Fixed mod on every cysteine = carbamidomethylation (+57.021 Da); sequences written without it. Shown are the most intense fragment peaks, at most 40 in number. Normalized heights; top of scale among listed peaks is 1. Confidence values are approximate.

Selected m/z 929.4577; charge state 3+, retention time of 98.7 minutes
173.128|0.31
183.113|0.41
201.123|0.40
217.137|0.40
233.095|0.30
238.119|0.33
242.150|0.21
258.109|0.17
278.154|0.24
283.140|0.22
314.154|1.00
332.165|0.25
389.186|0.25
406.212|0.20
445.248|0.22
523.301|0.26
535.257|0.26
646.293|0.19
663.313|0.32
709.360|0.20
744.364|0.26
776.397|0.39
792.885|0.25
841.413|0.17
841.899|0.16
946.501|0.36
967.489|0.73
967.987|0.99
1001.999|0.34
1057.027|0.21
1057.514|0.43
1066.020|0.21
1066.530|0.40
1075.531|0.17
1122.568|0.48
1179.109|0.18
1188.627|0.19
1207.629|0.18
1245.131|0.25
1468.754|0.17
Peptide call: VTMILQS[+79.9663]PSFREELEGLIQEQMK [0.99]
Calculated monoisotopic mass: 2785.3432 Da
Error: +2.9 ppm
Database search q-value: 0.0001
Protein match: Beta-adducin (Add2, Q9QYB8)
Protein positions: 54-76
Precursor neutral mass: 2785.351 Da
Residues whose order the peaks leave open: V1-T2, L5-S7, P8-E13, L14-E15, G16-L17, M22-K23
Peak identities: {"173.128": "a2+", "183.113": "b2-H2O+", "201.123": "b2+", "233.095": "int(TM)", "242.150": "int(LQ)", "258.109": "int(QE)", "278.154": "y2+", "314.154": "b3-H2O+", "332.165": "b3+", "389.186": "y3-NH3+", "406.212": "y3+", "445.248": "b4+", "535.257": "y4+", "646.293": "y5-NH3+", "663.313": "y5+", "776.397": "y6+", "946.501": "y8+", "967.489": "y16++", "967.987": "y16++ isotope", "1001.999": "y17-H3PO4++", "1066.020": "y18-H3PO4++", "1066.530": "y18-H3PO4++ isotope", "1122.568": "y19-H3PO4++", "1179.109": "y20-H3PO4++", "1188.627": "y10+"}

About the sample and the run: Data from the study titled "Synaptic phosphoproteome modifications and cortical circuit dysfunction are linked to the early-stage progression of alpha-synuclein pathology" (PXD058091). Sample origin: Mus musculus. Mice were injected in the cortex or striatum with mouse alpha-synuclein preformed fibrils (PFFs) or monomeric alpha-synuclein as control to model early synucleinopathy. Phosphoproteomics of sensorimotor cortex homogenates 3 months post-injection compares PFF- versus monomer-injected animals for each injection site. Sample details: strain: C57; material: sensorimotor cortex homogenate; treatment: monomeric alpha-synuclein (control); time: 3 months post-injection; extract: phosphopeptide enrichment (PolyMAC). The protease used was trypsin. MS instrument: Orbitrap Fusion Lumos | fragmentation: HCD.